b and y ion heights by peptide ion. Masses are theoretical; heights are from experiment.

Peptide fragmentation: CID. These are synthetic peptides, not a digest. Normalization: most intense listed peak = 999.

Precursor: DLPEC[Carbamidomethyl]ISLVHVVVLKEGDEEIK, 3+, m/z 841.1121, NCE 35
518.282 111 y4
728.328 111 b6
747.912 55 y13^2+
787.934 55 b14^2+
797.446 222 y14^2+
815.360 55 b7
819.373 333 y7
897.504 388 y16^2+
954.046 222 y17^2+
1002.527 222 b18^2+
1034.061 333 y18^2+
1098.583 166 y19^2+
1131.570 111 b20^2+
1147.109 999 y20^2+

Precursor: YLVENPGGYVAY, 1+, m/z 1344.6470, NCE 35
572.271 20 y5
619.309 30 b5
716.361 20 b6
726.346 779 y7
773.383 40 b7
830.404 70 b8
840.389 180 y8
969.431 70 y9
993.468 490 b9
1068.500 70 y10
1092.536 949 b10
1163.573 999 b11
1181.584 20 y11

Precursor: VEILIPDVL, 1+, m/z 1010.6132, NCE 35
342.202 50 b3
443.250 480 y4
455.286 180 b4
556.334 70 y5
568.370 500 b5
669.418 50 y6
780.450 50 b7
782.502 30 y7
879.519 999 b8

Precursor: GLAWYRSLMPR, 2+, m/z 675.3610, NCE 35
242.150 60 b3
272.172 260 y2
374.200 20 b6^2+
380.218 30 y6^2+
403.212 170 y3
417.716 20 b7^2+
428.229 70 b4
461.750 40 y7^2+
474.259 20 b8^2+
516.296 150 y4
539.779 40 b9^2+
554.790 190 y8^2+
588.305 30 b10^2+
590.308 150 y9^2+
591.293 100 b5
603.328 519 y5
646.850 70 y10^2+
747.394 180 b6
759.429 40 y6
834.426 80 b7
922.493 50 y7
947.510 200 b8
1078.550 999 b9
1108.572 20 y8
1175.603 170 b10

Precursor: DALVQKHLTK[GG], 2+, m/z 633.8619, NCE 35
187.071 30 b2
261.156 260 y1
300.155 350 b3
362.203 300 y2
370.724 40 y5^2+
396.722 20 b7^2+
399.224 130 b4
434.754 30 y6^2+
453.264 20 b8^2+
475.287 130 y3
484.288 400 y7^2+
503.788 60 b9^2+
527.282 30 b5
540.830 400 y8^2+
576.348 999 y9^2+
612.346 290 y4
655.377 40 b6
740.441 290 y5
868.500 280 y6
905.520 420 b8
967.568 230 y7
1006.568 270 b9
1080.652 30 y8

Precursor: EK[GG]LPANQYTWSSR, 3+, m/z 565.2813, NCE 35
175.119 20 y1
243.140 40 b3^2+
262.151 90 y2
268.135 30 y4^2+
318.659 140 y5^2+
349.183 280 y3
372.188 40 b2
384.206 70 b6^2+
400.190 120 y6^2+
448.235 430 b7^2+
464.220 150 y7^2+
485.272 190 b3
521.241 440 y8^2+
529.767 609 b8^2+
535.262 559 y4
556.760 340 y9^2+
580.291 260 b9^2+
582.325 10 b4
605.286 300 y10^2+
636.310 999 y5
653.362 100 b5
661.828 70 y11^2+
673.330 140 b10^2+
716.846 110 b11^2+
760.362 30 b12^2+
767.405 80 b6
782.897 80 y12^2+
799.373 589 y6
895.463 120 b7
927.432 50 y7
1058.526 40 b8
1159.574 10 b9

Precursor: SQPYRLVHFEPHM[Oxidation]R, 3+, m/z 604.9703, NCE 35
216.098 60 b2
278.637 20 y4^2+
343.158 20 y5^2+
373.203 20 b6^2+
416.692 20 y6^2+
459.213 30 y3
476.214 20 b4
485.222 40 y7^2+
491.267 140 b8^2+
534.756 20 y8^2+
556.266 180 y4
564.801 70 b9^2+
591.298 30 y9^2+
629.322 200 b10^2+
632.315 10 b5
669.348 10 y10^2+
677.849 20 b11^2+
685.309 60 y5
745.399 80 b6
746.378 30 b12^2+
750.880 20 y11^2+
799.406 999 y12^2+
819.896 20 b13^2+
832.377 80 y6
844.468 80 b7
863.436 20 y13^2+
969.436 20 y7
981.526 40 b8

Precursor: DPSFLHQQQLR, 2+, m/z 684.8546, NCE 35
405.222 20 y6^2+
461.764 10 y7^2+
535.299 50 y8^2+
544.320 30 y4
560.271 20 b5
578.815 80 y9^2+
627.341 999 y10^2+
672.379 50 y5
697.330 10 b6
809.438 110 y6
825.389 10 b7
922.522 40 y7
1069.590 20 y8

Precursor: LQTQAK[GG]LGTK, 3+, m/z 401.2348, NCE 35
147.113 40 y1
209.637 10 y4^2+
242.150 320 b2
248.160 60 y2
305.182 440 y3
330.706 160 y5^2+
343.198 50 b3
366.224 150 y6^2+
392.719 50 b6^2+
418.266 569 y4
430.253 60 y7^2+
449.261 50 b7^2+
471.256 190 b4
480.777 999 y8^2+
528.296 50 b9^2+
542.293 120 b5
544.807 330 y9^2+
660.404 80 y5
731.441 100 y6
784.431 10 b6

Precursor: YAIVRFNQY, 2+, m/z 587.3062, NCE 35
182.081 80 y1
235.108 500 b2
310.140 120 y2
348.192 300 b3
424.183 120 y3
447.260 240 b4
470.256 290 y7^2+
496.769 999 b8^2+
505.775 50 y8^2+
571.251 140 y4
603.361 440 b5
727.352 609 y5
750.430 230 b6
826.421 819 y6
864.473 340 b7
939.505 729 y7
992.531 310 b8
1010.542 70 y8